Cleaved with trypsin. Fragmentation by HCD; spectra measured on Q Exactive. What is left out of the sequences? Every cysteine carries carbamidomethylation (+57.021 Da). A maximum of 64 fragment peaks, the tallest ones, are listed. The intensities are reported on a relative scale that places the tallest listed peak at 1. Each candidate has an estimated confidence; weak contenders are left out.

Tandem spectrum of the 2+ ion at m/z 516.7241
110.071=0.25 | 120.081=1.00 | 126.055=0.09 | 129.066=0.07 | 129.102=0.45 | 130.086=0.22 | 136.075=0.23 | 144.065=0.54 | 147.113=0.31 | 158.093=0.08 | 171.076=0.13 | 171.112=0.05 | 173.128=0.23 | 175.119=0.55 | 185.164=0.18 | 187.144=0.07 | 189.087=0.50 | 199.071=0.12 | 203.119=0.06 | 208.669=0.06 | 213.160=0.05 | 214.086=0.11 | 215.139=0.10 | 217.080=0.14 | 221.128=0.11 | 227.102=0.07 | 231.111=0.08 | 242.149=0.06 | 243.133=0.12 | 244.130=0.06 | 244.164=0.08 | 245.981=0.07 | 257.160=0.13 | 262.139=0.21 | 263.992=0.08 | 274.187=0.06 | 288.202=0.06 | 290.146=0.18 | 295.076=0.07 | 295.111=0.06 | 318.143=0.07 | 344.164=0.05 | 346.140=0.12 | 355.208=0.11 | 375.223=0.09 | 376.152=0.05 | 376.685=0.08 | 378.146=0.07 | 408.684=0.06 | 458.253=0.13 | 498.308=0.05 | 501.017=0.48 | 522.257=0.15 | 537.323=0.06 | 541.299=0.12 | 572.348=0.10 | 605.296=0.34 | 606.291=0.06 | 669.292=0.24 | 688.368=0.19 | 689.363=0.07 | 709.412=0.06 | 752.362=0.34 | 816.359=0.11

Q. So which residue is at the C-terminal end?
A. Lysine, written K.

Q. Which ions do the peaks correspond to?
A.
- 120.081: imm F
- 129.102: y1-H2O
- 130.086: y1-NH3
- 147.113: y1
- 189.087: a2
- 199.071: b2-H2O
- 217.080: b2
- 244.130: y2-H2O
- 262.139: y2
- 346.140: b3-H2O
- 375.223: y3
- 376.152: M[+15.9949]ID internal
- 376.685: y6-CH4SO^2+
- 408.684: y6^2+
- 522.257: y4
- 605.296: y5-CH4SO
- 669.292: y5
- 752.362: y6-CH4SO
- 816.359: y6

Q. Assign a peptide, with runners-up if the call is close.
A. DTFM[+15.9949]M[+15.9949]IDK [0.99]

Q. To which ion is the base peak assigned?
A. m/z 120.081 represents imm F, namely the immonium ion of phenylalanine.

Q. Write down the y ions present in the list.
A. y1, y2, y3, y4, y5 and y6.

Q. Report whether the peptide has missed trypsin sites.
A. None were missed.

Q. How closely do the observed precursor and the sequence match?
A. The computed m/z is 516.7225; the error is therefore +3.2 ppm.